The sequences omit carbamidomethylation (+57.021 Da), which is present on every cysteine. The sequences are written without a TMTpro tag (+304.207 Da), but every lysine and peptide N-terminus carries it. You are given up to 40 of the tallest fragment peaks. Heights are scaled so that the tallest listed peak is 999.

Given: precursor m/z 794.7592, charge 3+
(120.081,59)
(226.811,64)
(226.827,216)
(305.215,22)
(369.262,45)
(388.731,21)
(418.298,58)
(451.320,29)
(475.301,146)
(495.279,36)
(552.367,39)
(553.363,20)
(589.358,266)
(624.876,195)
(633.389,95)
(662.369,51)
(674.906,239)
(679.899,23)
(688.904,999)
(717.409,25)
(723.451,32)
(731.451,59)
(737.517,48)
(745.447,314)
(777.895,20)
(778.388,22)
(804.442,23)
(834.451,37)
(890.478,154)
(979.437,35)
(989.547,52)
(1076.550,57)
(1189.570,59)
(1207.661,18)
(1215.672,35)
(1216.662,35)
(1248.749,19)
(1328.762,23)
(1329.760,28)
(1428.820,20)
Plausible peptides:
* LEDIDVFAVGQGPGSFTGIR - 0.90
Mods: only the fixed ones | Calculated mass: 2381.2552 Da | Precursor error: +0.3 ppm | Intensity explained: 14% | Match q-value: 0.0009 | Protein match: Glycoprotein endopeptidase (Bd3788, Q6MGY1) | Organism: Bdellovibrio bacteriovorus | Neutral mass: 2381.256 Da | Residues whose order the peaks leave open: E2-D3, I4-D5, F7-A8, G10-G12, P13-R20
Identified fragments: 120.081 immonium F, 305.215 tag ion, 418.298 b1, 662.369 b3, 834.451 y8, 890.478 b5, 989.547 b6, 1076.550 y11, 1207.661 b8

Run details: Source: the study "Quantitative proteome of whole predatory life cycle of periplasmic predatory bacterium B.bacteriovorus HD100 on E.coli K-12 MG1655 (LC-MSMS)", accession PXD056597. The origin of the sample is Bdellovibrio bacteriovorus HD100. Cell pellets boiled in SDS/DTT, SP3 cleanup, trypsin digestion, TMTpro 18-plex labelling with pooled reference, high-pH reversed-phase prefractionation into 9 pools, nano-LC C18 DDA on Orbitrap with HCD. Experimental condition: strain: HD100 and K-12 MG1655; material: cell pellet; genotype: wild type; medium: Ca/HEPES buffer. The peptides result from digestion with trypsin. Data were collected on Orbitrap Fusion Lumos.